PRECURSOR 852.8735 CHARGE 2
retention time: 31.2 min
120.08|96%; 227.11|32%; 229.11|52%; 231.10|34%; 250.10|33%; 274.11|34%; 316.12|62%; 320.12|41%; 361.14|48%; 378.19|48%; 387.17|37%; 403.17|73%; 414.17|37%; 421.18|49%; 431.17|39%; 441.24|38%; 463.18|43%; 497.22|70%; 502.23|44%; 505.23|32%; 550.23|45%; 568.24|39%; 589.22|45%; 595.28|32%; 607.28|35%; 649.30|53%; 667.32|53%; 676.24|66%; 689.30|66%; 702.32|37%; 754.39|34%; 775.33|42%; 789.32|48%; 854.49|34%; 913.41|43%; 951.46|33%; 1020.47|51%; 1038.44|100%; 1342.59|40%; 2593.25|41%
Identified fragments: 250.10 = y3, 607.28 = y6, 1038.44 = y11, 320.12 = b3, 421.18 = b4, 568.24 = b5, 667.32 = b6, 1342.59 = b13, 775.33 = y8-H2O, 403.17 = b4-H2O, 550.23 = b5-H2O, 649.30 = b6-H2O, 274.11 = internal SAD, 316.12 = internal DAE, 361.14 = internal SSAD, 120.08 = imm. F
Proposed sequence: GDFTFVSSADAEDLSGS
Conf.: 90%
Theoretical neutral mass: 1703.7162 Da
Precursor mass error: +9.5 ppm
Bonds covered: 7 of 16
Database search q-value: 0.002
From protein: Protein YIPF4 (YIPF4, Q9BSR8)
Location: 15-31
Taxon: Homo sapiens
Order not fixed by the main ion series: G1-F3, S7-A11, E12-D13, S15-S17

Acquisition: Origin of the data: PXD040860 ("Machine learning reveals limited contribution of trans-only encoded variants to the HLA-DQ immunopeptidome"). Derived from Homo sapiens. Conditions of this sample: run type: fraction series; strain: IHW09063; material: HLA-homozygous B lymphoblastoid cells; medium: RPMI with 15% fetal bovine serum and sodium pyruvate; extract: HLA-DQ-bound peptides (SPVL3 antibody affinity eluate); fraction: RP-HPLC fraction 22. Measurement was carried out with no protease digestion. Run on TripleTOF 5600.